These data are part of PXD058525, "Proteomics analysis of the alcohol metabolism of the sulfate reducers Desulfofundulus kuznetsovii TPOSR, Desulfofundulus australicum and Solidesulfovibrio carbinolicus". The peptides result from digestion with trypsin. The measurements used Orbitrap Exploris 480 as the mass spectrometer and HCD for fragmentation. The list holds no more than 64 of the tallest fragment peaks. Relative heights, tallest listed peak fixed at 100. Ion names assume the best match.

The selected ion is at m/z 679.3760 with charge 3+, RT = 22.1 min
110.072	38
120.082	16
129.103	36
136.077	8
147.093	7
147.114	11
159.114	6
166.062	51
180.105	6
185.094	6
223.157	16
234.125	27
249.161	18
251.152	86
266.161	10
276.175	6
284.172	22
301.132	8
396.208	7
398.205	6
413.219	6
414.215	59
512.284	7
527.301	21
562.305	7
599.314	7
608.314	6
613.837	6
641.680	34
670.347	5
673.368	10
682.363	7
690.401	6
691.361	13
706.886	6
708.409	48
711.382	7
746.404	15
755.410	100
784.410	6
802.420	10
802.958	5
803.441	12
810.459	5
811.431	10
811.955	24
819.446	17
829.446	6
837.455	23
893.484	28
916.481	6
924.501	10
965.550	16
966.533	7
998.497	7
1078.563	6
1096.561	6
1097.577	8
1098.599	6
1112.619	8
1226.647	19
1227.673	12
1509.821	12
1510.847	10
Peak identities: y1 +K 147.114 | y2 +H 284.172 | y3 +E 413.219 | y4 +V 512.284 | y6 +PV 708.409 | y7 +E 837.455 | y8 +K 965.550 | y9 +F 1112.619 | y10 +N 1226.647 | y10++ 613.837 | y12++ +SV 706.886 | y13 +P 1509.821 | y13++ 755.410 | y14++ +I 811.955 | y15++ +Y 893.484 | y16+++ +H 641.680 | b2 +IH 251.152 | b3 +Y 414.215 | b4 +I 527.301 | b6 +PS 711.382 | b7 +V 810.459 | b8 +N 924.501 | y1-H2O 129.103 | y2-H2O 266.161 | y6-H2O 690.401 | y7-H2O 819.446 | y13-H2O++ 746.404 | y14-H2O++ 802.958 | b3-H2O 396.208 | b14-H2O++ 803.441 | a2 223.157 | prec-H2O+++ 673.368 | PS internal 185.094 | FK internal 276.175 | HY internal 301.132 | PSVN internal 398.205 | PVVEH internal 562.305 | immonium H 110.072 | immonium F 120.082 | immonium Y 136.077
Putative IDs:
1. IHYIPSVNFKEPVVEHK (0.99)
Mods: none; Mass error: +8.4 ppm; Matched intensity: 76%; Bond coverage: 15 of 16; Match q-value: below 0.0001; Observed mass: 2035.106 Da